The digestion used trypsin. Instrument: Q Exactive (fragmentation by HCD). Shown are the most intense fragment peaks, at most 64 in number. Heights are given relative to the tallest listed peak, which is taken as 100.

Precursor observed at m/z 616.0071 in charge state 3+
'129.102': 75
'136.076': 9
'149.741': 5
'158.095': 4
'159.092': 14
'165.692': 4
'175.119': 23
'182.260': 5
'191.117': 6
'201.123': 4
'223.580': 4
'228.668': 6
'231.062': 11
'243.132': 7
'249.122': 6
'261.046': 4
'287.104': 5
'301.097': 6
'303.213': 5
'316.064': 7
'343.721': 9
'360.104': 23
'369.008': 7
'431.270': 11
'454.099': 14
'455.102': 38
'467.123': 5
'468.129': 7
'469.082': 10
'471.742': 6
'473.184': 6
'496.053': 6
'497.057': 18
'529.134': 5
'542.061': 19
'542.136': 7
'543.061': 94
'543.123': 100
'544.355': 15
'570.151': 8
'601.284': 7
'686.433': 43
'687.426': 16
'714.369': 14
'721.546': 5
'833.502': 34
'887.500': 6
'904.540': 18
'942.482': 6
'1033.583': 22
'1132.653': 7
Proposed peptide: LKDDELVEAFAALQKR, firm, 99%
Elemental formula: C82H136N22O26
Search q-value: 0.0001
Assignments:
175.12  y1
303.21  y2
431.27  y3
544.36  y4
686.43  y6
343.72  y6++
833.50  y7
904.54  y8
1033.58  y9
1132.65  y10
601.28  b5
714.37  b6
942.48  b8
471.74  b8++
158.10  y1-NH3
360.10  internal-DDE